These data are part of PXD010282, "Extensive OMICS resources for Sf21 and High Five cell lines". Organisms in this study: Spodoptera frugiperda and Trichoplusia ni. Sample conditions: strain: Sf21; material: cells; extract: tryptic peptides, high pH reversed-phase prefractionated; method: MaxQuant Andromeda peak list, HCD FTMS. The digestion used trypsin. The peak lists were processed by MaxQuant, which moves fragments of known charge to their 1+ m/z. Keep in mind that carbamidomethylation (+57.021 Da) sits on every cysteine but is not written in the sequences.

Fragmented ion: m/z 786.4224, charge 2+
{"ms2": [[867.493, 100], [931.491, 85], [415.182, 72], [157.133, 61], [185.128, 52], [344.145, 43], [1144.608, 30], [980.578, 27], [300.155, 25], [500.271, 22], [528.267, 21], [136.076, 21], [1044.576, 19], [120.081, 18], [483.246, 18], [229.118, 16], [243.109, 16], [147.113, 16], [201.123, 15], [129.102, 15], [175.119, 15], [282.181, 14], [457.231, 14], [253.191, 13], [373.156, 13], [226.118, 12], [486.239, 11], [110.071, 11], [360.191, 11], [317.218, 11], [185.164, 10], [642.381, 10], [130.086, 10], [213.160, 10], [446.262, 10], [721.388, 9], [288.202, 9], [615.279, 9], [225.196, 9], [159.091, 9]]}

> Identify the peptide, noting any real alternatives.
ALDDILPQM(ox)LEGLK
Estimated probability: 0.99

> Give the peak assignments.
129.102: y1-H2O, 130.086: y1-NH3, 147.113: y1, 157.133: a2, 185.128: b2, 201.123: int(LD-CO), 226.118: int(PQ), 229.118: int(LD), 300.155: b3, 317.218: y3, 344.145: int(LDD), 373.156: int(PQM(ox)), 415.182: b4, 446.262: y4, 457.231: int(LDDI), 486.239: int(LPQM(ox)), 500.271: a5, 528.267: b5, 615.279: int(PQM(ox)LE), 642.381: y6-CH4SO, 867.493: y8-CH4SO, 931.491: y8, 980.578: y9-CH4SO, 1044.576: y9

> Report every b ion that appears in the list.
b2, b3, b4 and b5.